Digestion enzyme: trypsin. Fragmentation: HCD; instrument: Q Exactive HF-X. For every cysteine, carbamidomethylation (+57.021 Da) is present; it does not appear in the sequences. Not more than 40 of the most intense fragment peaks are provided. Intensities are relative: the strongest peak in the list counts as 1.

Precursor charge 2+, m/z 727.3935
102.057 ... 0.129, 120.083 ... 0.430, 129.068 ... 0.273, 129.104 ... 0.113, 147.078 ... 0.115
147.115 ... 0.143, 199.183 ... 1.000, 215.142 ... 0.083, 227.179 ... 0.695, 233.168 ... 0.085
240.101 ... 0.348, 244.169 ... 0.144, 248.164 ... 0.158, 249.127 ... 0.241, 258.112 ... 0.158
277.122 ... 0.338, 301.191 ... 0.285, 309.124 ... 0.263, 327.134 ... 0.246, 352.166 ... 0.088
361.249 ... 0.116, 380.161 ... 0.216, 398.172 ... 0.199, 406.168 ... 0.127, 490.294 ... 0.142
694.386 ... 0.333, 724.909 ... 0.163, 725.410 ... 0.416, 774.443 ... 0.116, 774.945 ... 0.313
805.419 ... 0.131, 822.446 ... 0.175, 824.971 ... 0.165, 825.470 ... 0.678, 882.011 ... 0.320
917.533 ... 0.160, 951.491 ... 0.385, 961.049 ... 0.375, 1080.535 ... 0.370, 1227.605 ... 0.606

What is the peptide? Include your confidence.
LLFEEQGFELTK
Certainty: 99%

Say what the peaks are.
102.057 Imm-E; 120.083 Imm-F; 129.104 y(1)-H2O; 147.115 y(1); 199.183 a(2); 215.142 LT internal; 227.179 b(2); 240.101 EQ-H2O internal; 248.164 y(2); 249.127 FE-CO internal; 258.112 EQ internal; 277.122 FE internal; 361.249 y(3); 406.168 FEE internal; 490.294 y(4); 694.386 y(6); 805.419 y(7)-NH3; 822.446 y(7); 951.491 y(8); 1080.535 y(9); 1227.605 y(10)